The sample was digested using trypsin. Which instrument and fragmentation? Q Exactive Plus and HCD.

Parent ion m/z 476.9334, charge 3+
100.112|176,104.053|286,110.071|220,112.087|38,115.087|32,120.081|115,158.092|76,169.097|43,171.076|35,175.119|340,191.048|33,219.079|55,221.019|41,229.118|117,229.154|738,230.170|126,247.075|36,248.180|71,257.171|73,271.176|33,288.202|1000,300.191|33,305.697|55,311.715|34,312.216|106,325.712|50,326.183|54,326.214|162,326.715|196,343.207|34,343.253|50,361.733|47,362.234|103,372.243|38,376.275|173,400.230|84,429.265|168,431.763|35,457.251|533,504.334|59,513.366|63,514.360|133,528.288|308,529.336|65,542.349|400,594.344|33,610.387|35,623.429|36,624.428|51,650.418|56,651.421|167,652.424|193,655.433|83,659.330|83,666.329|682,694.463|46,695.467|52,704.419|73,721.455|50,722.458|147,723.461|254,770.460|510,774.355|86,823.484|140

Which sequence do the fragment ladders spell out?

With a charge of 3+, the precursor at m/z 476.9334 amounts to 1427.778 Da as a neutral molecule.

Start at 19.018 (water plus a proton) and follow the y series from the C-terminus:
y1 175.119: +156.101 = R
y3 343.207: +168.088 = a gap consistent with A + P
y4 400.230: +57.023 = G
y5 457.251: +57.021 = G
y6 528.288: +71.037 = A
y7 659.330: +131.042 = M
y8 774.355: +115.025 = D
How far from the last y ion to MH+? 654.43 = an open gap

Beginning at a proton (1.007), read the b ions from the N-terminus:
b2 372.243: +371.236 = maybe A + A, after taking off the terminal +229.16
b3 429.265: +57.022 = G
b4 542.349: +113.084 = L/I
b5 655.433: +113.084 = L/I
b6 770.460: +115.027 = D

Result: <gap 371.236>GLLDMAGG<gap 168.088>R, incomplete where a mass is shown. L is written for L/I.

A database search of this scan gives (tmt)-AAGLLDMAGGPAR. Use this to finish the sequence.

The gap of 371.236 is (tmt)-AA, calculated 371.237.
The gap of 168.088 is PA, calculated 168.090.
Peptide mass: 1427.776 Da (calculated).

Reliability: very strong
Fragment ions:
104.053 immonium M
112.087 immonium R-NH3
158.092 y_1-NH3
175.119 y_1
230.170 cleaved tag
326.183 y_3-NH3
343.207 y_3
372.243 b_2
400.230 y_4
429.265 b_3
457.251 y_5
528.288 y_6
542.349 b_4
655.433 b_5
659.330 y_7
770.460 b_6
774.355 y_8